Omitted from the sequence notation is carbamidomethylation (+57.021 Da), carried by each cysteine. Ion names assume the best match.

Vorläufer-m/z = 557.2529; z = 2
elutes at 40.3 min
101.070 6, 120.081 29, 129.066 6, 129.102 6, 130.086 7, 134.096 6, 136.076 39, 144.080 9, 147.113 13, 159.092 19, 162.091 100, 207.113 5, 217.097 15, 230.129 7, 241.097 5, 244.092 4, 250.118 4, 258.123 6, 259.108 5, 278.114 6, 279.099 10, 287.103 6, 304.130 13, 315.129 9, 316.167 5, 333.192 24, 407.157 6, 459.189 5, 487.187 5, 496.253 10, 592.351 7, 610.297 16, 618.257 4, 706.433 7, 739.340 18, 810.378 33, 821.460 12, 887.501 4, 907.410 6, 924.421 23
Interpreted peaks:
mz,ion
147.113,y1
333.192,y2
496.253,y3
610.297,y4
739.340,y5
810.378,y6
924.421,y7
304.130,b2
618.257,b5
129.102,y1-18
130.086,y1-17
316.167,y2-17
287.103,b2-17
487.187,b4-17
162.091,a1
244.092,int EN
250.118,int NY-28
278.114,int NY
315.129,int NAE
407.157,int ENY
120.081,immonium F
136.076,immonium Y
159.092,immonium W
Leading candidate: [Acetyl]-FNAENYWK (very high)
Formula: C53H68N12O15 | Monoisotopic mass: 1112.4927 Da | Intensity explained: 77% | Neutral mass: 1112.491 Da | Order not fixed by the main ion series: none

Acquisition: The sample is from Homo sapiens. Digestion enzyme: trypsin. Fragmentation by HCD.